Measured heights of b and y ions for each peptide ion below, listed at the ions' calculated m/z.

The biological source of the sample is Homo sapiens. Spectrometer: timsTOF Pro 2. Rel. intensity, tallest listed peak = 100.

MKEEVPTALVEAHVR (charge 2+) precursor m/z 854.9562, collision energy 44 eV
<pre>
389.19	30.0 [b3]
482.28	40.1 [y4]
518.23	43.1 [b4]
611.33	56.6 [y5]
617.30	100.0 [b5]
710.39	30.9 [y6]
815.40	22.9 [b7]
823.48	27.8 [y7]
995.56	27.5 [y9]
1092.62	50.8 [y10]
1191.68	9.2 [y11]
1320.73	38.8 [y12]
1449.77	29.3 [y13]
</pre>

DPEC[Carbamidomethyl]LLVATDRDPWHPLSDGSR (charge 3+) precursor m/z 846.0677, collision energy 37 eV
<pre>
319.17	93.3 [y3]
366.19	84.0 [y7++]
502.16	36.0 [b4]
521.23	16.0 [y5]
576.28	100.0 [y10++]
615.24	50.7 [b5]
728.33	46.7 [b6]
731.37	71.3 [y7]
819.88	6.7 [y14++]
827.40	21.3 [b7]
855.40	57.3 [y15++]
868.43	26.0 [y8]
898.43	52.0 [b8]
903.42	94.7 [b15++]
904.94	40.0 [y16++]
951.94	46.0 [b16++]
961.48	89.4 [y17++]
1018.02	56.0 [y18++]
1098.04	63.3 [y19++]
1109.52	54.7 [b19++]
1151.56	6.0 [y10]
1385.64	38.0 [b12]
</pre>

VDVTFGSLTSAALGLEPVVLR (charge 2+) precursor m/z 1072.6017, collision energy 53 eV
<pre>
314.17	28.3 [b3]
415.22	22.5 [b4]
583.39	100.0 [y5]
706.34	96.7 [b7]
712.44	37.5 [y6]
825.52	78.3 [y7]
882.54	89.2 [y8]
995.62	40.8 [y9]
1066.66	72.5 [y10]
1224.73	18.3 [y12]
1325.78	67.5 [y13]
1525.89	35.8 [y15]
1582.92	45.8 [y16]
</pre>

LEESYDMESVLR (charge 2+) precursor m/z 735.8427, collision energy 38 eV
<pre>
243.13	25.2 [b2]
372.18	58.4 [b3]
387.27	50.9 [y3]
459.21	11.5 [b4]
474.30	100.0 [y4]
603.35	50.0 [y5]
622.27	58.8 [b5]
734.39	89.4 [y6]
737.30	23.4 [b6]
849.41	76.1 [y7]
868.34	39.4 [b7]
1012.48	51.3 [y8]
1099.51	49.6 [y9]
1228.55	73.9 [y10]
1357.59	37.2 [y11]
</pre>

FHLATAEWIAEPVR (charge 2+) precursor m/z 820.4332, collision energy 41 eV
<pre>
285.13	35.6 [b2]
371.24	31.0 [y3]
398.22	100.0 [b3]
469.26	24.6 [b4]
500.28	36.6 [y4]
570.30	27.8 [b5]
571.32	34.2 [y5]
641.34	24.1 [b6]
684.40	39.3 [y6]
770.38	19.8 [b7]
870.48	12.6 [y7]
956.46	19.8 [b8]
999.53	27.3 [y8]
1069.55	37.4 [b9]
1070.56	14.2 [y9]
1171.61	13.9 [y10]
1242.65	26.7 [y11]
1355.73	10.2 [y12]
</pre>

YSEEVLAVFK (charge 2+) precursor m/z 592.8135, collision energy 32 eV
<pre>
294.18	52.3 [y2]
393.25	46.8 [y3]
464.29	100.0 [y4]
509.19	66.8 [b4]
577.37	42.7 [y5]
608.26	21.8 [b5]
676.44	48.2 [y6]
721.34	61.4 [b6]
792.38	51.8 [b7]
805.48	28.6 [y7]
891.45	14.6 [b8]
934.52	57.3 [y8]
1021.56	37.3 [y9]
</pre>

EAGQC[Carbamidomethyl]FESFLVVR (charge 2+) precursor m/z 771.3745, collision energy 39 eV
<pre>
486.34	48.2 [y4]
633.41	24.5 [y5]
693.27	48.2 [b6]
720.44	21.4 [y6]
822.31	17.5 [b7]
849.48	100.0 [y7]
996.55	31.5 [y8]
1156.58	63.0 [y9]
1341.66	34.3 [y11]
</pre>